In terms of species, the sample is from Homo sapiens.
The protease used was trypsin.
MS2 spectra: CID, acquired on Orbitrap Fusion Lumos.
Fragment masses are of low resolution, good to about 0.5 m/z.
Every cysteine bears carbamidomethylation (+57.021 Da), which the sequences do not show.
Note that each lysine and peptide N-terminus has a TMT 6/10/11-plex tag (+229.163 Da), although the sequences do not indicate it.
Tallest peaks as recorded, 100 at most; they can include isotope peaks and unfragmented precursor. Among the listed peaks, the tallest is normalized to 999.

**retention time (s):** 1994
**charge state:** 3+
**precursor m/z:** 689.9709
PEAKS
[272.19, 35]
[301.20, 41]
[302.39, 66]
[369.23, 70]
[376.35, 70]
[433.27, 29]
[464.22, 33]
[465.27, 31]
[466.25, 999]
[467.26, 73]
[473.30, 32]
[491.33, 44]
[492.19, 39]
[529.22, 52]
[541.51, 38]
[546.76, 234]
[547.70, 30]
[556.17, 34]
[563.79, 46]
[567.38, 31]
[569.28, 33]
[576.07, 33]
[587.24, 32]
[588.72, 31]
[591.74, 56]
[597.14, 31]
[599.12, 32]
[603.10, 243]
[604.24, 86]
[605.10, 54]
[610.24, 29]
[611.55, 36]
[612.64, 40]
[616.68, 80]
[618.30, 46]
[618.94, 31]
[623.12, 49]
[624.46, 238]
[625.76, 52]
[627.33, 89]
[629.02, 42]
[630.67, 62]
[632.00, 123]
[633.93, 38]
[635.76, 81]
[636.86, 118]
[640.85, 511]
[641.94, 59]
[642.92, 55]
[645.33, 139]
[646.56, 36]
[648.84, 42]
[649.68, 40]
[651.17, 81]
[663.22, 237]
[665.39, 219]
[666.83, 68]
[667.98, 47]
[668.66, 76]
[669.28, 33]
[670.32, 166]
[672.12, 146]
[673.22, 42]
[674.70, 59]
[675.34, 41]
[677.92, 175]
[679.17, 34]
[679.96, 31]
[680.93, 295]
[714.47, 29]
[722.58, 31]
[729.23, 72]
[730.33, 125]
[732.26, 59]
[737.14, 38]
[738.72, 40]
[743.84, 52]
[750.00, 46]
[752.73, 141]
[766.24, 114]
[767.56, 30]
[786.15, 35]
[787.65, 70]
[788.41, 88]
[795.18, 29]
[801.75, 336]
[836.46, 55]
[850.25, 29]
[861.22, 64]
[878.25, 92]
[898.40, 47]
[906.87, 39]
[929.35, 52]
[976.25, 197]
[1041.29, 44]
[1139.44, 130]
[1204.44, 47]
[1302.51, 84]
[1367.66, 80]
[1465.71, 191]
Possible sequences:
* S[Phospho]TAYEDYYYHPPPR 0.55
* ST[Phospho]AYEDYYYHPPPR 0.40
From protein: Heterogeneous nuclear ribonucleoprotein R (HNRNPR, O43390)
Species: Homo sapiens
Measured neutral mass: 2066.891 Da
Ions assigned (best match):
- 272.19: y2
- 466.25: y4
- 766.24: y6
- 929.35: y7
- 546.76: y8++
- 836.46: y13++
- 569.28: b3
- 732.26: b4
- 861.22: b5
- 976.25: b6
- 1139.44: b7
- 1302.51: b8
- 1465.71: b9
- 801.75: b10++
- 878.25: b6-H3PO4
- 1204.44: b8-H3PO4
- 1367.66: b9-H3PO4
- 752.73: b10-H3PO4++
- 898.40: b13-H3PO4++
- 603.10: y5 or b8-H3PO4++
- 467.26: y4 isotope